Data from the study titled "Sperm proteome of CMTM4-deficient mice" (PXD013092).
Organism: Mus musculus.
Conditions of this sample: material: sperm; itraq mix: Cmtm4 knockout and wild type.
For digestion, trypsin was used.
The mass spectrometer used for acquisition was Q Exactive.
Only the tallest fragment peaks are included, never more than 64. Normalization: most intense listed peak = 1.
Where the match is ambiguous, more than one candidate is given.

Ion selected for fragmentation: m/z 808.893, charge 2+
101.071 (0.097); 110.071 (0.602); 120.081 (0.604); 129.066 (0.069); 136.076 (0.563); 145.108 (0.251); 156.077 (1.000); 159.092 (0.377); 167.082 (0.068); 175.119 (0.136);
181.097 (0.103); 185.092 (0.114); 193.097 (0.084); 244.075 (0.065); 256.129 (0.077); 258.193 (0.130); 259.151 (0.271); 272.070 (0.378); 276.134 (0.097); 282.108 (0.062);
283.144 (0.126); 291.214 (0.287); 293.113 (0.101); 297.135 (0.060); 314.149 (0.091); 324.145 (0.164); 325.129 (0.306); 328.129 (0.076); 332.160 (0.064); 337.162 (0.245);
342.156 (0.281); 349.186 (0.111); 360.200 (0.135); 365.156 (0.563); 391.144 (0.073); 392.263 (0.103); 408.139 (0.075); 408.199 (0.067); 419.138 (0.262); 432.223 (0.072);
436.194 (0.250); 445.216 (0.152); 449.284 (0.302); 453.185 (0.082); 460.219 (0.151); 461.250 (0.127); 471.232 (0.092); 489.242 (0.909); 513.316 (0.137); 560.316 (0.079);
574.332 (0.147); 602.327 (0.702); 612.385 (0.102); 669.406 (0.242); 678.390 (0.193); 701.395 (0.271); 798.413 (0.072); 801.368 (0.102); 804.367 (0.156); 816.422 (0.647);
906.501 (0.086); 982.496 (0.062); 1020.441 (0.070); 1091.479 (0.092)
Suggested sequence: (itraq4)-NTELVDPSFQWH [99%]
Mods: an iTRAQ 4-plex tag on the N-terminus
Monoisotopic mass: 1615.7753 Da
Intensity explained: 56%
Bonds covered: 8 of 11
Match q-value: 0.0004
Specificity: one end was not made by the enzyme
What each peak is: 156.08 = y1, 342.16 = y2, 801.37 = y6, 259.15 = b1, 360.20 = b2, 489.24 = b3, 602.33 = b4, 701.40 = b5, 816.42 = b6, 324.15 = y2-H2O, 453.19 = y3-NH3, 471.23 = b3-H2O, 798.41 = b6-H2O, 982.50 = b8-H2O, 461.25 = a3, 574.33 = a4, 167.08 = internal PS-H2O, 185.09 = internal PS, 276.13 = internal FQ, 314.15 = internal PSF-H2O, 332.16 = internal PSF, 460.22 = internal PSFQ, 101.07 = imm(Q), 110.07 = imm(H), 120.08 = imm(F), 159.09 = imm(W), 145.11 = intact tag